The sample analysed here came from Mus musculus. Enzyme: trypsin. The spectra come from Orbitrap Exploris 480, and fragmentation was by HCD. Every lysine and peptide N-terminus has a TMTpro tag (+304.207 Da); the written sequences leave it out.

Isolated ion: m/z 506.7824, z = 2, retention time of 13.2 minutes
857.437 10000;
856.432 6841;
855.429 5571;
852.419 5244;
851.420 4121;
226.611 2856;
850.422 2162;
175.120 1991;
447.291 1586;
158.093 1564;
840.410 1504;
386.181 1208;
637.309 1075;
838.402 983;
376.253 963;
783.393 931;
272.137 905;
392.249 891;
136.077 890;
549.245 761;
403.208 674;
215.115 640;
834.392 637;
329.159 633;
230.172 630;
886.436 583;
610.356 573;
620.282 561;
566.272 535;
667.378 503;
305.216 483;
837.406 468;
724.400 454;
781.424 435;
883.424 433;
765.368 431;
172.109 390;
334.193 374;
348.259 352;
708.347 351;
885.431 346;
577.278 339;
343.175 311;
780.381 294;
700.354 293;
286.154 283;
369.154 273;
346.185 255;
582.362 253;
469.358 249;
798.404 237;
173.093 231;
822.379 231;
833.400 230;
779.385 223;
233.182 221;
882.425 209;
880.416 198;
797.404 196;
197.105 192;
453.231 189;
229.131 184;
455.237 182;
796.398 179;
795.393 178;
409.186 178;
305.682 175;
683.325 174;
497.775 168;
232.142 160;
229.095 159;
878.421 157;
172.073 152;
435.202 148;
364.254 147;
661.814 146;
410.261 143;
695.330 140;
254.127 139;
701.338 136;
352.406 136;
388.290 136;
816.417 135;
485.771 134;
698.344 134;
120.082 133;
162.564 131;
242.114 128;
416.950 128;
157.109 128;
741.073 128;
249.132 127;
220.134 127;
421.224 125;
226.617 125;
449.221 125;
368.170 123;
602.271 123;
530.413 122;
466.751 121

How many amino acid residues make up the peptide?
Its length is 8 residues.

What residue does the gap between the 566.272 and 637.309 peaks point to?
The observed gap, 71.037, agrees with the residue mass of alanine (A), 71.037.

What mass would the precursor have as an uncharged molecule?
That works out to 1011.550 Da: (m/z − 1.00728) × 2.

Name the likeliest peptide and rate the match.
AAYGGGGR
Assignment confidence: confident

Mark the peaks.
immonium Y at 136.077; y1-H2O+ at 157.109; y1-NH3+ at 158.093; internal GGG at 172.073; y1+ at 175.120; y2-NH3+ at 215.115; internal GGGG at 229.095; y2+ at 232.142; y3-NH3+ at 272.137; cleaved tag at 305.216; y4-NH3+ at 329.159; y4+ at 346.185; a1+ at 348.259; b1+ at 376.253; y5-NH3+ at 386.181; y5+ at 403.208; b2+ at 447.291; parent-H2O++ at 497.775; y6-NH3+ at 549.245; y6+ at 566.272; a3+ at 582.362; b3+ at 610.356; y7-NH3+ at 620.282; y7+ at 637.309; b4+ at 667.378; b5+ at 724.400; b6+ at 781.424